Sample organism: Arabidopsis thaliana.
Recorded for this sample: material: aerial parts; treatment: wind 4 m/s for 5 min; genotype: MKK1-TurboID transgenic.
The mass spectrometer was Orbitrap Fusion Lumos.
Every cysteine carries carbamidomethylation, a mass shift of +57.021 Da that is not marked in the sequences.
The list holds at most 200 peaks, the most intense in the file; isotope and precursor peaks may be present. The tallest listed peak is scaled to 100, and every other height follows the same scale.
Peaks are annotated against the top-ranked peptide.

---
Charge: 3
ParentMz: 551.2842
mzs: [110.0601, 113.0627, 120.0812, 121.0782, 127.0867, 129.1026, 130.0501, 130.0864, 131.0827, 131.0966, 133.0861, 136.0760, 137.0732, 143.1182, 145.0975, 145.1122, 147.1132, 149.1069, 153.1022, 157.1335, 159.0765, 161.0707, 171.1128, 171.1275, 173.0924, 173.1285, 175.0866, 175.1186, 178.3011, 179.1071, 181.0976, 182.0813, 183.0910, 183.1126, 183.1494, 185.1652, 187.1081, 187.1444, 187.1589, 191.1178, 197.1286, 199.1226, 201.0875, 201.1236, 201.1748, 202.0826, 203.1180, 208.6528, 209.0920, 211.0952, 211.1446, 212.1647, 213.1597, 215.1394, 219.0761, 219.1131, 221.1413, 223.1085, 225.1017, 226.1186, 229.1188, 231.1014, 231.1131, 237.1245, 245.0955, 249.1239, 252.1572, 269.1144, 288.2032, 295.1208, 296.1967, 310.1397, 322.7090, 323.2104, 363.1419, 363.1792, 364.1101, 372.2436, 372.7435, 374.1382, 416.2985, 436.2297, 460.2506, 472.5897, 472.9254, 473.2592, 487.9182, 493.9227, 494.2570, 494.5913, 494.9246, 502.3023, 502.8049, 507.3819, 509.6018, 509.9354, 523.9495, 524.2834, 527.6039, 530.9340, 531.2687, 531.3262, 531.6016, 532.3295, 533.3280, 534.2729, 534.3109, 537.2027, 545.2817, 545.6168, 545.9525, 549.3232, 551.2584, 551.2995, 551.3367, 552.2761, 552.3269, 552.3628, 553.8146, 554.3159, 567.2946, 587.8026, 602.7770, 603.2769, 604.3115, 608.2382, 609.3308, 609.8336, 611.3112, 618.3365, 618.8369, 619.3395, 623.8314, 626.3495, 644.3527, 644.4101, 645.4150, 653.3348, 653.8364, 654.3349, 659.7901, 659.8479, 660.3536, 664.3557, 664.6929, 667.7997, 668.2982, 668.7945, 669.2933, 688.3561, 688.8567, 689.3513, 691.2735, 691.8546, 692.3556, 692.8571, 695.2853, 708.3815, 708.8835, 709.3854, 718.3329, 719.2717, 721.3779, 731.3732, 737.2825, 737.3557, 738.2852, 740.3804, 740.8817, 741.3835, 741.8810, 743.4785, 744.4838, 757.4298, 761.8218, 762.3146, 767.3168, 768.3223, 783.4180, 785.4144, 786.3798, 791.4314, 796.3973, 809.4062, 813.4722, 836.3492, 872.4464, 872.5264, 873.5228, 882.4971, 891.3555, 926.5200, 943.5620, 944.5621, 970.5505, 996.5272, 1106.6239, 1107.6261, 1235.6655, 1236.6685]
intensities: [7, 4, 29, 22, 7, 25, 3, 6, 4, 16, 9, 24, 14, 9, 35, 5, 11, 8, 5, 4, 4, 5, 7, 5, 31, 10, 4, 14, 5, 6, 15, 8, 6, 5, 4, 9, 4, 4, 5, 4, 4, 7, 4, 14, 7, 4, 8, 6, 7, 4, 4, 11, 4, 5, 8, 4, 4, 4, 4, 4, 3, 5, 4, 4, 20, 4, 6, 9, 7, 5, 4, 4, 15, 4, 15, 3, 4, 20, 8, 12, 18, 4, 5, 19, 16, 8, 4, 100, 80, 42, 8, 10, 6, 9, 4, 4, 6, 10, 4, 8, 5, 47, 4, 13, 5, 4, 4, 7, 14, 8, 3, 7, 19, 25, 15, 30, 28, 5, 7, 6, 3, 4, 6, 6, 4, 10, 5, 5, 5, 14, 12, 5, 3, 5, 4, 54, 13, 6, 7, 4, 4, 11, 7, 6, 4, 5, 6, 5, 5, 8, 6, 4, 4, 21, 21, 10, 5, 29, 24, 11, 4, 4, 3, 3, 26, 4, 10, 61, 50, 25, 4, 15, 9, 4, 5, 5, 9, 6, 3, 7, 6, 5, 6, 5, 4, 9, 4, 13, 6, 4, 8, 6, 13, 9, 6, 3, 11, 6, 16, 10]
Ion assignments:
- 493.9227: y12+++
- 494.2570: y12+++ iso1
- 740.3804: y12++
- 644.4101: y5
- 740.8817: y12++ iso1
- 531.3262: y4
- 494.5913: y12+++ iso2
- 145.0975: a2
- 173.0924: b2
- 708.3815: y12-CH4SO++
- 737.2825: internal PM[Oxidation]EYAE
- 741.3835: y12++ iso2
- 708.8835: y12-CH4SO++ iso1
- 136.0760: imm Y
- 691.8546: y11++
- 692.3556: y11++ iso1
- 372.2436: y6++
- 416.2985: y3
- 1235.6655: y10
- 743.4785: y6
- 322.7090: y5++
- 175.1186: y1
- 618.3365: y10++
- 545.2817: p-H2O+++
- 645.4150: y5 iso1
- 872.5264: y7
- 943.5620: y8
- 532.3295: y4 iso1
- 618.8369: y10++ iso1
- 374.1382: internal PM[Oxidation]E
- 709.3854: y12-CH4SO++ iso2
- 1106.6239: y9
- 659.8479: y11-CH4SO++
- 692.8571: y11++ iso2
- 608.2382: internal PM[Oxidation]EYA
- 1236.6685: y10 iso1
- 738.2852: internal PM[Oxidation]EYAE iso1
- 944.5621: y8 iso1
- 744.4838: y6 iso1
- 372.7435: y6++ iso1
- 891.3555: b8-H2O
- 545.6168: p-H2O+++ iso1
- 494.9246: y12+++ iso3
- 660.3536: y11-CH4SO++ iso1
- 553.8146: y9++
- 288.2032: y2
- 537.2027: internal PM[Oxidation]EY
- 554.3159: y9++ iso1
- 208.6528: y3++
- 873.5228: y7 iso1
- 1107.6261: y9 iso1
- 762.3146: b7-H2O
- 609.3308: y10-H2O++
- 619.3395: y10++ iso2
- 609.8336: y10-H2O++ iso1
- 533.3280: y4 iso2
- 741.8810: y12++ iso3
- 691.2735: b6-H2O
- 527.6039: y13+++
- 323.2104: y5++ iso1
- 545.9525: p-H2O+++ iso2
- 731.3732: y12-H2O++
Candidate peptides:
1) ATPM[Oxidation]EYAEVLDKLR	99%
Calculated mass: 1650.8287 Da; Matched intensity: 53%; Order taken from the database: none